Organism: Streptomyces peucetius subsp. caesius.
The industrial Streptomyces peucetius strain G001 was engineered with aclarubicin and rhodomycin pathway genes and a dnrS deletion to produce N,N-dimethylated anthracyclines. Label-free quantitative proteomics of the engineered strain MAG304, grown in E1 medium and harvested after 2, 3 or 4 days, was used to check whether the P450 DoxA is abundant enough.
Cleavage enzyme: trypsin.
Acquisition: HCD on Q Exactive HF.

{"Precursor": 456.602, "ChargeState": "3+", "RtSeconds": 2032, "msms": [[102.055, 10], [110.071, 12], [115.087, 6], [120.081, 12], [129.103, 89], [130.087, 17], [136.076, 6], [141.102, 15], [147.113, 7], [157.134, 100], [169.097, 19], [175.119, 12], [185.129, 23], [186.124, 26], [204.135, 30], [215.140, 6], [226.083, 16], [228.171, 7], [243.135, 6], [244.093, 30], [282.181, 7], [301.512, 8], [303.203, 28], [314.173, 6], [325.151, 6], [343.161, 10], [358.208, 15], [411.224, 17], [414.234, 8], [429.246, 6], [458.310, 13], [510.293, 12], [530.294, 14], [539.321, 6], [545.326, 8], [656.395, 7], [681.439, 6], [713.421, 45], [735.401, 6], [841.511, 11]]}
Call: ALENVKPALE[+57.0215]VK (prob. 50%); or ALENVKPALEVK[+57.0215] (prob. 15%)
These differ only in where the modification sits.
Peak annotations (top candidate): 102.055 = imm(E), 129.103 = y1-H2O+, 130.087 = y1-NH3+, 147.113 = y1+, 157.134 = a2+, 185.129 = b2+, 228.171 = y2-H2O+, 282.181 = int. PAL, 314.173 = b3+, 325.151 = int. ENV-H2O, 343.161 = int. ENV, 414.234 = y3-H2O+, 545.326 = y4+, 713.421 = y6+, 735.401 = b7-NH3+, 841.511 = y7+